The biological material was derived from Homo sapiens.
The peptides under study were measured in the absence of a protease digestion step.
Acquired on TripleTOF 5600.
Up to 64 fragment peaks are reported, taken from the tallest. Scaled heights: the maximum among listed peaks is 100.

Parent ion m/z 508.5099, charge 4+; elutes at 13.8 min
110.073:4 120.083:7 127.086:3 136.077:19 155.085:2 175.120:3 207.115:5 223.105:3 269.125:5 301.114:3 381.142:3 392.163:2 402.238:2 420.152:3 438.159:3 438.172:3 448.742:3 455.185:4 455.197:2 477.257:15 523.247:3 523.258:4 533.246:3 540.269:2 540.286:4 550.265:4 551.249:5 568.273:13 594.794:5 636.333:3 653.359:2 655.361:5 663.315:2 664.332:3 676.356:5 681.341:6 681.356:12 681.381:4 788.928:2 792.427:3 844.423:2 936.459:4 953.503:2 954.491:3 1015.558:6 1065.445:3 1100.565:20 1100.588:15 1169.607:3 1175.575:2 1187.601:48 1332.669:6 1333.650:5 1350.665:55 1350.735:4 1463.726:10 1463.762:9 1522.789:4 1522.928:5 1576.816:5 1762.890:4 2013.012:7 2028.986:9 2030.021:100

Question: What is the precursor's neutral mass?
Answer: It is 2030.010 Da, since (m/z − 1.00728) × 4 gives that value.

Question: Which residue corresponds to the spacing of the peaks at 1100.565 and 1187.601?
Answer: The gap comes to 87.036. The residue that fits is serine (S), residue mass 87.032.

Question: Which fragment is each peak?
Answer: 175.120 y1, 402.238 y4, 448.742 y8++, 953.503 y9, 477.257 y9++, 1100.565 y10, 1187.601 y11, 1350.665 y12, 1463.762 y13, 1576.816 y14, 788.928 y14++, 1762.890 y16, 269.125 b3, 455.185 b5, 568.273 b6, 681.356 b7, 844.423 b8, 655.361 y6-NH3, 792.427 y7-NH3, 936.459 y9-NH3, 1169.607 y11-H2O, 1332.669 y12-H2O, 1333.650 y12-NH3, 438.159 b5-NH3, 550.265 b6-H2O, 551.249 b6-NH3, 664.332 b7-NH3, 127.086 a2, 653.359 a7, 301.114 internal NGE, 110.073 imm(H), 120.083 imm(F), 136.077 imm(Y)

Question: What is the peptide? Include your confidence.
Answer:
1. GPNGEIIYSFGSHNRAGVR	confident

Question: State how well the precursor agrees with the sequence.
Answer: The deviation from the calculated m/z of 508.5093 is +1.1 ppm.

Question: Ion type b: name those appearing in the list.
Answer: b3, b5, b6, b7 and b8.